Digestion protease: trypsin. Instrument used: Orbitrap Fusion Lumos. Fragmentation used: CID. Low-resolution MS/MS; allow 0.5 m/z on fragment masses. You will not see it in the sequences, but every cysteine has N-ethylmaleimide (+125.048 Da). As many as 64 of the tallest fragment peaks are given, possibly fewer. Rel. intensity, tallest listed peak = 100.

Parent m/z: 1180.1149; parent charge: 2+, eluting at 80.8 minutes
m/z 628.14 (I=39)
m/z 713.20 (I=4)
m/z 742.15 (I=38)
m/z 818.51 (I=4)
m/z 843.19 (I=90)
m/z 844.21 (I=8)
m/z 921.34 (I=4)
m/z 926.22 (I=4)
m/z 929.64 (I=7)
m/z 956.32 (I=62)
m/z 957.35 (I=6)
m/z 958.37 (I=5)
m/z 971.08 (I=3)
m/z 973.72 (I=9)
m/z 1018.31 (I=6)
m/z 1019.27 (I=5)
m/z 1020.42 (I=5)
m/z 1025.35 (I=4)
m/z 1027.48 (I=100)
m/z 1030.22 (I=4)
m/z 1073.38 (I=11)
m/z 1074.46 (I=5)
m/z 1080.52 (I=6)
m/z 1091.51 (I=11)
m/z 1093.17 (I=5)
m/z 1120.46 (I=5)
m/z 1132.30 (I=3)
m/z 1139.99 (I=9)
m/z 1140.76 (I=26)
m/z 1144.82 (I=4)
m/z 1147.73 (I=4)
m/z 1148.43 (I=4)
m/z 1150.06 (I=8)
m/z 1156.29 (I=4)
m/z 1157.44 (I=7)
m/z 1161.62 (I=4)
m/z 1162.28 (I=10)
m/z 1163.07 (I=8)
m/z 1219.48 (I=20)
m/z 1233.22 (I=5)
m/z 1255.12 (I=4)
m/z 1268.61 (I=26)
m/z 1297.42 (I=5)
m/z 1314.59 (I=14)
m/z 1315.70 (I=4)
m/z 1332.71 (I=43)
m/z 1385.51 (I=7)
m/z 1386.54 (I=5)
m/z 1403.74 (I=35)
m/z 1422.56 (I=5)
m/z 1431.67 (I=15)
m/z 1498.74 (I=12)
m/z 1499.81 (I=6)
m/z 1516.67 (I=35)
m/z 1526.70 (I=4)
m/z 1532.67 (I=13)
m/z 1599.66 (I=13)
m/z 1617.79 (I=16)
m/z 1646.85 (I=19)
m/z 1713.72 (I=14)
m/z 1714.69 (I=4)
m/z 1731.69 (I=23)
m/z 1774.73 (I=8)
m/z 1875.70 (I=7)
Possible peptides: {"IAVEATQNTYQIAITNPAEGVR": "99%"}
Modifications: none
Elemental formula: C102H167N29O35
Precursor error: -1.1 ppm
Share of listed intensity explained: 79%
Backbone bonds with an ion: 12 of 21
Stretches of unproven order: I1-E4, A5-T6, P17-R22
Peak identities: 628.14 (y6+); 742.15 (y7+); 843.19 (y8+); 956.32 (y9+); 1027.48 (y10+); 1140.76 (y11+); 1268.61 (y12+); 1431.67 (y13+); 1532.67 (y14+); 1646.85 (y15+); 1774.73 (y16+); 973.72 (y18++); 713.20 (b7+); 1091.51 (b10+); 1219.48 (b11+); 1332.71 (b12+); 1403.74 (b13+); 1516.67 (b14+); 1617.79 (b15+); 1731.69 (b16+); 1073.38 (b10-H2O+); 1314.59 (b12-H2O+); 1385.51 (b13-H2O+); 1498.74 (b14-H2O+); 1599.66 (b15-H2O+); 1713.72 (b16-H2O+); 844.21 (y8+ iso1); 957.35 (y9+ iso1)